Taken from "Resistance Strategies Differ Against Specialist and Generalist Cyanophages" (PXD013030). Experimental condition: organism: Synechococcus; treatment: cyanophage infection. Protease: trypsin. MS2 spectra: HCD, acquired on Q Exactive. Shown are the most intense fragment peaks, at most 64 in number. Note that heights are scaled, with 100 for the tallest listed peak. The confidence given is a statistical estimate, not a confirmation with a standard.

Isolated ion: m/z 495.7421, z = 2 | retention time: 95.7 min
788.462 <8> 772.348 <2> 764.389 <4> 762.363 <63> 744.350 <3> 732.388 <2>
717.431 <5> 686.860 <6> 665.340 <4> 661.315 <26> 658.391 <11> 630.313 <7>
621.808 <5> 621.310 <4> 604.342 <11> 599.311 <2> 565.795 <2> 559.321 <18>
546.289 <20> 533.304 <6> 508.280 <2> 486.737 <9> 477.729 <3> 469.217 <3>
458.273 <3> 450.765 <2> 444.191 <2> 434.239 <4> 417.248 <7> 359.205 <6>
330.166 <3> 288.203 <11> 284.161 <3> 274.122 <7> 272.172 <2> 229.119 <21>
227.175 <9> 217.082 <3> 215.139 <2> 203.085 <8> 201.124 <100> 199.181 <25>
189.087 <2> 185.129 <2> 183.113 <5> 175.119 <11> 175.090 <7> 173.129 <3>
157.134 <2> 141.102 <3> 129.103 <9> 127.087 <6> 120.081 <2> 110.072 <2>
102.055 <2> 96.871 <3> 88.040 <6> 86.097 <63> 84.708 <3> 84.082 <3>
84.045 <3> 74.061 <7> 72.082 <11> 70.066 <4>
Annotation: 74.061 -> Imm-T, 84.045 -> Imm-E-H2O, 86.097 -> Imm-L/I, 88.040 -> a1, 102.055 -> Imm-E, 175.119 -> y1, 189.087 -> internal-TD-CO, 201.124 -> a2, 215.139 -> internal-LT, 217.082 -> internal-TD, 229.119 -> b2, 288.203 -> y2, 330.166 -> b3, 417.248 -> y3, 486.737 -> p-H2O^2, 546.289 -> y4, 661.315 -> y5, 744.350 -> y6-H2O, 762.363 -> y6
Putative peptide: DLTDEELR
Assignment confidence: confident, 99%
PTMs: none
Mass error: +3.1 ppm
Backbone bonds with an ion: 6 of 7
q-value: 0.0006
Observed mass: 989.470 Da
Residues whose order the peaks leave open: D1-L2